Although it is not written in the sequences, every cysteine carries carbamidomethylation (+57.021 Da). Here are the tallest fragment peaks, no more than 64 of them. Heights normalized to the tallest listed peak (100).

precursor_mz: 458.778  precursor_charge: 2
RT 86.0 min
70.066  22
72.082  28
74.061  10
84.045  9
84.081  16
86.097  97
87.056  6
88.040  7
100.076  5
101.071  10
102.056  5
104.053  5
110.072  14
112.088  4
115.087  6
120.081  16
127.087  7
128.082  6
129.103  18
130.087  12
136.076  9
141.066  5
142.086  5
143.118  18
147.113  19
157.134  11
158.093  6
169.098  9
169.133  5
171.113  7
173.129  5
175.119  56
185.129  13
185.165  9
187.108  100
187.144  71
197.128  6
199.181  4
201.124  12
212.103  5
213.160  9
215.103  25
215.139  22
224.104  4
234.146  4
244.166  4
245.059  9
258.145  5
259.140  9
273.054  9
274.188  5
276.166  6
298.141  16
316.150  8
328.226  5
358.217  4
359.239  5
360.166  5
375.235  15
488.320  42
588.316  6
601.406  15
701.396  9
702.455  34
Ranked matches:
  DVTILVTR (0.99)
Modifications: none; Molecular formula: C40H73N11O13; Monoisotopic mass: 915.5389 Da; Bonds covered: 6 of 7; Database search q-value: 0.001; Protein match: Small-subunit processome Utp12 domain-containing protein (CELE_F13H8.2, Q19433)
Annotated peaks: 72.082 is imm V, 74.061 is imm T, 86.097 is imm L/I, 88.040 is a1+, 112.088 is imm R-NH3, 158.093 is y1-NH3+, 173.129 is VT-CO internal, 175.119 is y1+, 185.165 is LV-CO internal, 187.108 is a2+, 187.144 is TI-CO internal, 197.128 is TI-H2O internal, 201.124 is VT internal, 213.160 is LV internal, 215.103 is b2+, 215.139 is TI internal, 259.140 is y2-NH3+, 276.166 is y2+, 298.141 is b3-H2O+, 316.150 is b3+, 328.226 is TIL internal, 375.235 is y3+, 488.320 is y4+, 601.406 is y5+, 702.455 is y6+

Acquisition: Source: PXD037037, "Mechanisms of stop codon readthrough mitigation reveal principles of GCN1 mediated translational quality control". The study's record names Caenorhabditis elegans and Homo sapiens. Proteins were subjected to digestion with trypsin. MS2 spectra: HCD, acquired on Q Exactive HF.